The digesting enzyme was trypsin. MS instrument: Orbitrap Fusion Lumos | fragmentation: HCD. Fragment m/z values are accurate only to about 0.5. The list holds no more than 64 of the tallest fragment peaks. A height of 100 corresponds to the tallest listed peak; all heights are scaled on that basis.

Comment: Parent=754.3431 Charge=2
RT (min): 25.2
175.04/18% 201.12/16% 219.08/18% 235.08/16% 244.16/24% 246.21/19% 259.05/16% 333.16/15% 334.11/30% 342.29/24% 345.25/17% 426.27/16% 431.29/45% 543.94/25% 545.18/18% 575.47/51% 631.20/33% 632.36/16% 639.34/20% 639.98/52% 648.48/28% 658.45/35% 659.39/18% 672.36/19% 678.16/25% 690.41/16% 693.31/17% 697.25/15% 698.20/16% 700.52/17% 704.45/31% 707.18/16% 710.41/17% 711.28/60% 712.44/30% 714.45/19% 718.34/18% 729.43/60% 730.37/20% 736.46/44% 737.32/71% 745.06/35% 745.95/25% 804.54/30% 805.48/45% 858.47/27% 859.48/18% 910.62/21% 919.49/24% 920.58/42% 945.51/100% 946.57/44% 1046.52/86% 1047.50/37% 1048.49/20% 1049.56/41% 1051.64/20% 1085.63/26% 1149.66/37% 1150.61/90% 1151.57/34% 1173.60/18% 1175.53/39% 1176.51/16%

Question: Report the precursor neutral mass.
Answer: By the relation M = (m/z − 1.00728) × 2, M is 1506.672 Da.

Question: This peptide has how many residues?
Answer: Number of residues: 14.

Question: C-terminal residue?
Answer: Arginine, written R.

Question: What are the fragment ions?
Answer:
y1 175.04
y2 246.21
y4 431.29
y6 658.45
y7 729.43
y8 858.47
y9 945.51
y10 1046.52
y11 1175.53
b2 219.08
b3 333.16
b2-H2O 201.12
b11-H2O 1173.60
parent-H2O²⁺ 745.06
y6 iso1 659.39
y7 iso1 730.37
y8 iso1 859.48
y9 iso1 946.57
y10 iso1 1047.50
y11 iso1 1176.51

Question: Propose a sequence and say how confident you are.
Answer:
- SMNETSEANINAAR (very strong)

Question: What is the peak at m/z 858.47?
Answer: That peak, m/z 858.47, is y8: the last 8 residues (EANINAAR), charge 1+.

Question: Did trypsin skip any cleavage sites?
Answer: The peptide contains none.

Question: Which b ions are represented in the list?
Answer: b2 and b3.

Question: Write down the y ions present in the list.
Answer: y1, y2, y4, y6, y7, y8, y9, y10 and y11.